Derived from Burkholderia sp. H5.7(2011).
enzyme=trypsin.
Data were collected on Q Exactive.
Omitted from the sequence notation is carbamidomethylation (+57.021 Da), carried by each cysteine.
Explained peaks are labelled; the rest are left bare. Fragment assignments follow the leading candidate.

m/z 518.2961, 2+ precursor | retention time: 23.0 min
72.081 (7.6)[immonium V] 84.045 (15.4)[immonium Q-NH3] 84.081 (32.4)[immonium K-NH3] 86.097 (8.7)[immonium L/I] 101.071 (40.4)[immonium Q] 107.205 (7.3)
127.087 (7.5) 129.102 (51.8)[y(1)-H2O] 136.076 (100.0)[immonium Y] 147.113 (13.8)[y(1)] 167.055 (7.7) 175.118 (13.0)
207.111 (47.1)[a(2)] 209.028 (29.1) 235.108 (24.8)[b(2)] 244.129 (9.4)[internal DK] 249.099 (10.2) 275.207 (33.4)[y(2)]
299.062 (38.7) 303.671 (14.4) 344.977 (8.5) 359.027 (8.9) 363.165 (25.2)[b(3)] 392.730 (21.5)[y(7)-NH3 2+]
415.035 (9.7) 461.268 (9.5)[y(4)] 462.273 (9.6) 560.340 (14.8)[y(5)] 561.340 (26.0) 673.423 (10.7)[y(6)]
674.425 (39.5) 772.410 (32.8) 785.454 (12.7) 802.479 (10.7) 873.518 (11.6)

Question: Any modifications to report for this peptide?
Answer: No, none.

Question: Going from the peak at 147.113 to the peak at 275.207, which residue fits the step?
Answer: With a residue mass of 128.095, lysine (K) matches the gap of 128.094.

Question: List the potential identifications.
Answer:
  YAQLVADKK - 0.99

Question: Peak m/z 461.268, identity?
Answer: m/z 461.268 corresponds to y(4), i.e. the last 4 residues (ADKK), charge 1+.

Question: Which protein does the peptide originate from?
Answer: Phosphoenolpyruvate carboxylase (ppc, A0A1R1JF68, Burkholderia ubonensis), residues 916 to 924.

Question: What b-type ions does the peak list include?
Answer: b2 and b3.